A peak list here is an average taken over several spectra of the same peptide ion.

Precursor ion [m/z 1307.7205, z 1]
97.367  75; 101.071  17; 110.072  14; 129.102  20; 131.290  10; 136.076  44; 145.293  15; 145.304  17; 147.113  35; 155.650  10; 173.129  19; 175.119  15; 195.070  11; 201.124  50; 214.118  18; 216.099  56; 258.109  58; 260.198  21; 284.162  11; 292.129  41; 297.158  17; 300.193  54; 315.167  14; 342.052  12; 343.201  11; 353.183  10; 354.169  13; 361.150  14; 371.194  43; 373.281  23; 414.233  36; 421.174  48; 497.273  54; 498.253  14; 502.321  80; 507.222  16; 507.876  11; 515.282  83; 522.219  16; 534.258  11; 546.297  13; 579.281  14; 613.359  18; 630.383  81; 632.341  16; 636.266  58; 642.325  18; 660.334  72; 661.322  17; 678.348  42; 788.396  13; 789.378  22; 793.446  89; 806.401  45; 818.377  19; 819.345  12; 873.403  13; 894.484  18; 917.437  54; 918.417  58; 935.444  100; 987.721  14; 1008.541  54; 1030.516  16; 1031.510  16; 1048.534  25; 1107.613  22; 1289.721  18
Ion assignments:
y1: 147.113
y2: 260.198
y3: 373.281
y4: 502.321
y5: 630.383
y6: 793.446
y7: 894.484
y8: 1008.541
y9: 1107.613
b2: 201.124
b3: 300.193
b4: 414.233
b5: 515.282
b6: 678.348
b7: 806.401
b8: 935.444
b9: 1048.534
y1-H2O: 129.102
y5-NH3: 613.359
b5-H2O: 497.273
b5-NH3: 498.253
b6-H2O: 660.334
b6-NH3: 661.322
b7-H2O: 788.396
b7-NH3: 789.378
b8-H2O: 917.437
b8-NH3: 918.417
b9-H2O: 1030.516
b9-NH3: 1031.510
a2: 173.129
p-H2O: 1289.721
internal VN: 214.118
internal NT: 216.099
internal QE: 258.109
internal YQ: 292.129
internal VNT-H2O: 297.158
internal VNT: 315.167
internal QEI-H2O: 353.183
internal QEI: 371.194
internal YQE: 421.174
internal NTYQ: 507.222
internal TYQE: 522.219
internal YQEI: 534.258
immonium Q: 101.071
immonium Y: 136.076
Proposed peptides: {"SLVNTYQEILK": "99%"}
Mods: none
Chemical formula: C59H98N14O19
Theoretical neutral mass: 1306.7133 Da
Backbone bonds with an ion: 9 of 10
Protein's organism: Escherichia coli
Order not fixed by the main ion series: S1-L2

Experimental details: Sample source (organism): Escherichia coli. How were the ions fragmented? By HCD.